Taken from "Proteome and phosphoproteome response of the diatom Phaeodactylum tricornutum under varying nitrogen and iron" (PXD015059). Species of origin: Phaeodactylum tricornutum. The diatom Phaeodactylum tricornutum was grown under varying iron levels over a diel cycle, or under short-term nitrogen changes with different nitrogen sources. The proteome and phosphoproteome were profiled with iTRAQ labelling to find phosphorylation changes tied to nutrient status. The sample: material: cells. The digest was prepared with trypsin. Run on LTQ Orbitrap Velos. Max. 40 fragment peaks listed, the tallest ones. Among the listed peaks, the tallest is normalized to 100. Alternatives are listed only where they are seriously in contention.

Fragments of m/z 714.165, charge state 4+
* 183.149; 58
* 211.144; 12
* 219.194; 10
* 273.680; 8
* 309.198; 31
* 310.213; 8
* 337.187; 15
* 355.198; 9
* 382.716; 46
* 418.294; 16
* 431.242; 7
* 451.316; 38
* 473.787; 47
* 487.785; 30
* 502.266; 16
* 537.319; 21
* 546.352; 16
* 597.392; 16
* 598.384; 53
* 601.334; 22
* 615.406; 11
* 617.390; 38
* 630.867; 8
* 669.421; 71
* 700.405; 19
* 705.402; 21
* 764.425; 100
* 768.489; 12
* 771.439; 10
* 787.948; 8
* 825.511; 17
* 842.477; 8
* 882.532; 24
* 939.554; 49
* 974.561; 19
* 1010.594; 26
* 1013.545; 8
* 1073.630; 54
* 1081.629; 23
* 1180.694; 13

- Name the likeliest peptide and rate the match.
  (+304.21)-IQAM(+15.99)PIVPVSAFVVAAGGGVAFK(+304.21)
Certainty: 99%

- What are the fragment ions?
  internal PI-28 at 183.149, internal PI at 211.144, internal PIV at 310.213, internal PVSA at 355.198, b1 at 418.294, y1 at 451.316, internal PVSAF at 502.266, b2 at 546.352, y2 at 598.384, internal PVSAFV at 601.334, b3 at 617.390, y3 at 669.421, y12-17^2+ at 705.402, b4 at 764.425, y4 at 768.489, y5 at 825.511, y6 at 882.532, y7 at 939.554, b6 at 974.561, y8 at 1010.594, b7 at 1073.630, y9 at 1081.629, y10 at 1180.694

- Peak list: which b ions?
  b1, b2, b3, b4, b6 and b7.

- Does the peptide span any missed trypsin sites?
  None.

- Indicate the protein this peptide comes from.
  Uncharacterized protein (PHATRDRAFT_46281, B7G0P6), residues 514 to 536.